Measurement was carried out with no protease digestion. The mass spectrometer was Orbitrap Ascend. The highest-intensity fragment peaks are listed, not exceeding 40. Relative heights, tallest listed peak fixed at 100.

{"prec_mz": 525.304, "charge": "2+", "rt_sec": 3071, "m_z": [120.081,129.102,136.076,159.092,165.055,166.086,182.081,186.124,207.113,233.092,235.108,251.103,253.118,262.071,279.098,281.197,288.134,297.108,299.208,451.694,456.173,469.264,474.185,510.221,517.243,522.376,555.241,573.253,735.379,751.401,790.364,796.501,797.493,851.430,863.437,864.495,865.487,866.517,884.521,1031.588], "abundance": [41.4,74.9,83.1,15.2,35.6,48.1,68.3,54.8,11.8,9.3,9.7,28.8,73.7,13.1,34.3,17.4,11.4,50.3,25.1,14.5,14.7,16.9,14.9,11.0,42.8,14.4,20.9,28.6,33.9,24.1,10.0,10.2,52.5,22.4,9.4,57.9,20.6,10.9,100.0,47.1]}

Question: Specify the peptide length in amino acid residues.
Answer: The peptide has 9 residues.

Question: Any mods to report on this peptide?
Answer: No.

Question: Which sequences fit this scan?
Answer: GKIKIQESF (prob. 99%)

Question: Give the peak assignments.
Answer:
120.081,Imm-F
166.086,y(1)
186.124,b(2)
235.108,y(2)-H2O
253.118,y(2)
281.197,b(3)-H2O
299.208,b(3)
510.221,y(4)
522.376,b(5)-H2O
751.401,y(6)
797.493,b(7)
866.517,b(8)-H2O
884.521,b(8)

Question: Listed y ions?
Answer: y1, y2, y4 and y6.

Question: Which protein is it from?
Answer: Partitioning defective 3 homolog (PARD3, Q8TEW0), residues 1039 to 1047.

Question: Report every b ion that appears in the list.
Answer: b2, b3, b7 and b8.